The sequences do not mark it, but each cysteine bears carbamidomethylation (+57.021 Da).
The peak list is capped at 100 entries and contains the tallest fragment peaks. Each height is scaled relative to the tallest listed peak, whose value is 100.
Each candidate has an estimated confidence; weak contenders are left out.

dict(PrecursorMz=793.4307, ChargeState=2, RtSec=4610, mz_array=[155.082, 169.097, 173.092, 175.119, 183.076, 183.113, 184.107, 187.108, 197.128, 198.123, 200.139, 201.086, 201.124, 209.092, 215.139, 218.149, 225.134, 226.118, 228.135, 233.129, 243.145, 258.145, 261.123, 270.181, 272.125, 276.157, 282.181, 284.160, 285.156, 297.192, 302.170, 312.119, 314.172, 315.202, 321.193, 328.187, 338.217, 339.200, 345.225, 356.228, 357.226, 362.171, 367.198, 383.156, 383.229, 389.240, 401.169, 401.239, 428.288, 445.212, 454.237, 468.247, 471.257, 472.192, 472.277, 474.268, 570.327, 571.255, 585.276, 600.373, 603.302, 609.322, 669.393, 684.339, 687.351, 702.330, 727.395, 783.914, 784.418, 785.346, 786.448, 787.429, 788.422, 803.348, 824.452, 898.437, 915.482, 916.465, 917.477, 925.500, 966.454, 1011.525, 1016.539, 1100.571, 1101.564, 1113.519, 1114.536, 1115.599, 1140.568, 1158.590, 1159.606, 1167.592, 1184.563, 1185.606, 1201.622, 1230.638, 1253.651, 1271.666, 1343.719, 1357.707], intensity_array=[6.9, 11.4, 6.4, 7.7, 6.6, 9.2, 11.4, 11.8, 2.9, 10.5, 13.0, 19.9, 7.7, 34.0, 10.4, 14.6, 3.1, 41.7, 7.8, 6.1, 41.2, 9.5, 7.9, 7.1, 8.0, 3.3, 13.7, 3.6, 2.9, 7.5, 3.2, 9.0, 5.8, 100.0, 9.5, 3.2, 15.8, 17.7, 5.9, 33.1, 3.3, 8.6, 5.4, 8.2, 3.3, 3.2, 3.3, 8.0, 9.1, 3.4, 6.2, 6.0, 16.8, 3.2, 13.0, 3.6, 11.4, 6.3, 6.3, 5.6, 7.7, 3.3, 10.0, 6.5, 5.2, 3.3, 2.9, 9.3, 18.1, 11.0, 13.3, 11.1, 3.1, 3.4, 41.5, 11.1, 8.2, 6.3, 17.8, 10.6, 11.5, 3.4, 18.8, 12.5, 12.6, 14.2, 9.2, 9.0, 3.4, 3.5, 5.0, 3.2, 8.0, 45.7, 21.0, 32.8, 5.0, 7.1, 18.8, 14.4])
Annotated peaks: 218.149 is y2 +AK; 315.202 is y3 +P; 428.288 is y4 +I; 600.373 is y6 +AT; 786.448 is y8 +GE; 917.477 is y9 +M; 1016.539 is y10 +V; 1115.599 is y11 +V; 1230.638 is y12 +D; 1343.719 is y13 +I; 243.145 is b2 +NK; 356.228 is b3 +I; 471.257 is b4 +D; 570.327 is b5 +V; 669.393 is b6 +V; 1158.590 is b11; 1271.666 is b12 +I; 200.139 is y2-H2O; 201.124 is y2-NH3; 297.192 is y3-H2O; 727.395 is y14-H2O^2+; 225.134 is b2-H2O; 226.118 is b2-NH3; 338.217 is b3-H2O; 339.200 is b3-NH3; 454.237 is b4-NH3; 1140.568 is b11-H2O; 1253.651 is b12-H2O; 784.418 is precursor-H2O^2+; 155.082 is internal-AT-H2O; 169.097 is internal-PA; 173.092 is internal-AT; 183.076 is internal-EA-H2O; 197.128 is internal-TI-H2O; 201.086 is internal-EA; 215.139 is internal-TI; 282.181 is internal-IPA; 314.172 is internal-DVV; 328.187 is internal-IDV; 383.229 is internal-ATIP; 445.212 is internal-DVVM
Top candidate: NKIDVVMGEATIPAK, confident
PTMs: none
Calculated mass: 1584.8545 Da
Error: -4.8 ppm
Neutral mass: 1584.847 Da
Residues whose order the peaks leave open: N1-K2, G8-E9, A10-T11, A14-K15
Probable second peptide in the scan: QVGVTGQQAIEEGLR, 2+, precursor 792.92. Ions: 175.119 is y1; 228.135 is b2; 285.156 is b3; 345.225 is y3; 474.268 is y4; 787.429 is y7; 1100.571 is y10; 1201.622 is y11; 1357.707 is y13

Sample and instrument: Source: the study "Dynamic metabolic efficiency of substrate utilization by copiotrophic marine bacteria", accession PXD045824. Species listed for the study: Alteromonas macleodii and Ruegeria pomeroyi DSS-3. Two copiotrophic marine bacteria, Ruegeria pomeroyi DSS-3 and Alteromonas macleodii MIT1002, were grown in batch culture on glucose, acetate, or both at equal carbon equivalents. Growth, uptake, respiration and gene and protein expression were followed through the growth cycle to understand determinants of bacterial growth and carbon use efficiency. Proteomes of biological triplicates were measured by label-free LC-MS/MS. The sample: strain: DSS-3; material: cells; medium: acetate. The digesting enzyme was trypsin. Instrument for these spectra: Orbitrap Fusion.